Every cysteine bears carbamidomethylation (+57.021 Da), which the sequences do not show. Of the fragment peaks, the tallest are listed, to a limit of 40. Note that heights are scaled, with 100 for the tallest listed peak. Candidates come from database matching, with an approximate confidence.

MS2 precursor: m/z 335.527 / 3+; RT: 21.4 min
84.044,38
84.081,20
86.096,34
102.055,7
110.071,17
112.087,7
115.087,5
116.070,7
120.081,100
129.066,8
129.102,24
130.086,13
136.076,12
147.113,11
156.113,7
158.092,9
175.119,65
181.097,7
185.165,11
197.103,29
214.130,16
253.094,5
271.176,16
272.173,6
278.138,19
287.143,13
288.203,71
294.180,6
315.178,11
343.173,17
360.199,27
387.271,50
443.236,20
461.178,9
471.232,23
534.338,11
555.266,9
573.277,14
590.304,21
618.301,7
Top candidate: GREQFVIR
Estimated confidence: 99%
Calculated mass: 1003.5563 Da
Explained intensity: 69%
Backbone bonds with an ion: 6 of 7
Taxon: Toxoplasma gondii
Precursor neutral mass: 1003.559 Da
Residues the ladder does not order: G1-R2
Fragment ions:
120.081 → imm. F
288.203 → y2
175.119 → y1
387.271 → y3
84.044 → imm. E-H2O
86.096 → imm. L/I
197.103 → b2-NH3
471.232 → b4
590.304 → a5
443.236 → a4
343.173 → b3
271.176 → y2-NH3
214.130 → b2
315.178 → a3
534.338 → y4
158.092 → y1-NH3
618.301 → b5
102.055 → imm. E
112.087 → imm. R-NH3

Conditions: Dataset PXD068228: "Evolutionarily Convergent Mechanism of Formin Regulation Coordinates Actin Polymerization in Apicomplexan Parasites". Species: Toxoplasma gondii ME49. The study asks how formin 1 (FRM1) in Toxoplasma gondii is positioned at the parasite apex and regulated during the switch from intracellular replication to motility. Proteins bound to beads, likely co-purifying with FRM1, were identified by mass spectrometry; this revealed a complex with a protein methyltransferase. The sample: strain: ME49; extract: in-gel tryptic digest. The protein sample was treated with trypsin for digestion. These spectra were measured on Orbitrap Eclipse.